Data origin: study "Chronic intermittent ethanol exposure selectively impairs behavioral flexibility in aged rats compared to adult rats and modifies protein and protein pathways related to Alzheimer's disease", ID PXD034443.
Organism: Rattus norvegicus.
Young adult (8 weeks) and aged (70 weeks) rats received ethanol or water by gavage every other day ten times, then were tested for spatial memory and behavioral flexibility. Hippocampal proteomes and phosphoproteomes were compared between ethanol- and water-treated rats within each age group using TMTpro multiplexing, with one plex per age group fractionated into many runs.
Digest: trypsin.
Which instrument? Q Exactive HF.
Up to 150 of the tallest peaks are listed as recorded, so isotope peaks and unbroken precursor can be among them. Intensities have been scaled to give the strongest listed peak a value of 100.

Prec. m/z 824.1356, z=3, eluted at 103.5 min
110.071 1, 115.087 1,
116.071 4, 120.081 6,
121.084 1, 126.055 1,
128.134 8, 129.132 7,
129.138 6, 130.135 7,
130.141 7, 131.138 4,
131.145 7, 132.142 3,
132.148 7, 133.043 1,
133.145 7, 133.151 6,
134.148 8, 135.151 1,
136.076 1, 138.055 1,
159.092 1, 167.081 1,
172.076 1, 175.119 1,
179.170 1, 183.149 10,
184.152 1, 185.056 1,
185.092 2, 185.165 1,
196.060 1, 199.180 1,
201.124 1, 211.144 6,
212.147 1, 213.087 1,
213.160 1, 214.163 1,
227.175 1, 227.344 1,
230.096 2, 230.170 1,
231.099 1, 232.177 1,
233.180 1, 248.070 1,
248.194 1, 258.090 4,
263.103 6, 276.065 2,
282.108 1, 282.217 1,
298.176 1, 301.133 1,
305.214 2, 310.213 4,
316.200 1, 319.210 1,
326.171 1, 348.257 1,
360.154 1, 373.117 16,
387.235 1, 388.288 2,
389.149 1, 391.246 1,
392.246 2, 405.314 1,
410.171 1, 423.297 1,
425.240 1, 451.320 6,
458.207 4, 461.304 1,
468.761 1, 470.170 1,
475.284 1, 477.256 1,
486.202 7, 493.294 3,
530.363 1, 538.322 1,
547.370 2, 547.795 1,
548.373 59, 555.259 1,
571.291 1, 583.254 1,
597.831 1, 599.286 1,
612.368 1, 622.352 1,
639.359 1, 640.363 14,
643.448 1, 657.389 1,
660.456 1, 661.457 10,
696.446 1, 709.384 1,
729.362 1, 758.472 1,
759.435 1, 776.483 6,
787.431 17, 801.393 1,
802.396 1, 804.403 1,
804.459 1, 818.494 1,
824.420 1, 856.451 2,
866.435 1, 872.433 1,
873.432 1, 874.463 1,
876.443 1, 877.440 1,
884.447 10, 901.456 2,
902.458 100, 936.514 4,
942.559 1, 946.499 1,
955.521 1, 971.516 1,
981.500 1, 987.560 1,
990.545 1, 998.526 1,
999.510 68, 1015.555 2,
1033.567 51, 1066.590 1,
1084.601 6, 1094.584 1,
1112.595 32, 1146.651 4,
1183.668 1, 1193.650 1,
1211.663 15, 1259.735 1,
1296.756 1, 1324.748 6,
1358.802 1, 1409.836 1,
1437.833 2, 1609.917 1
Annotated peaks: y1 = 451.320, y2 = 548.373, y3 = 661.457, y4 = 776.483, y5 = 936.514, y5^2 = 468.761, y6 = 1033.567, y7 = 1146.651, y8 = 1259.735, y9 = 1358.802, b1 = 392.246, b2 = 493.294, b3 = 640.363, b4 = 787.431, b5 = 902.458, b6 = 999.510, b7 = 1112.595, b8 = 1211.663, b9 = 1324.748, b10 = 1437.833, y2-H2O = 530.363, y3-H2O = 643.448, y4-H2O = 758.472, y6-H2O = 1015.555, b2-H2O = 475.284, b3-H2O = 622.352, b5-H2O = 884.447, b6-H2O = 981.500, b7-H2O = 1094.584, b8-H2O = 1193.650, a3 = 612.368, a4 = 759.435, a5 = 874.463, a6 = 971.516, a7 = 1084.601, a8 = 1183.668, a9 = 1296.756, a10 = 1409.836, internal PI-CO = 183.149, internal DP-CO = 185.092, internal IV-CO = 185.165, internal LL-CO = 199.180, internal PI = 211.144, internal DP = 213.087, internal IV = 213.160, internal LL = 227.175, internal PC(+57.02)-CO = 230.096, internal C(+57.02)D-CO = 248.070, internal PC(+57.02) = 258.090, internal FD = 263.103, internal C(+57.02)D = 276.065, internal PIV = 310.213, internal DPI = 326.171, internal FDP = 360.154, internal PC(+57.02)D = 373.117, internal C(+57.02)DL = 389.149, internal FFD = 410.171, internal PIVL = 423.297, internal DPIV = 425.240, internal LPC(+57.02)D = 486.202, internal PC(+57.02)DLP = 583.254, imm. F = 120.081, imm. C(cam) = 133.043, whole tag = 305.214, reporter ion = 128.134, reporter ion = 129.132, reporter ion = 129.138, reporter ion = 130.135, reporter ion = 130.141, reporter ion = 131.138, reporter ion = 131.145, reporter ion = 132.142, reporter ion = 132.148, reporter ion = 133.145, reporter ion = 133.151, reporter ion = 134.148, reporter ion = 135.151, imm. F 13C = 121.084, internal PI-CO 13C = 184.152, internal PI 13C = 212.147, internal IV 13C = 214.163, internal PC(+57.02)-CO 13C = 231.099
Peptide call: (+304.21)-STFFDPIVLLPC(+57.02)DLPK(+304.21) (prob. 99%)
Modifications: a TMTpro tag on the N-terminus, carbamidomethylation on C12 and a TMTpro tag on K16 | Monoisotopic mass: 2469.3839 Da | Precursor error: +0.5 ppm | Matched intensity: 93% | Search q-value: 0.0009 | Protein's organism: Rattus norvegicus | Peptide ends: one end was not made by the enzyme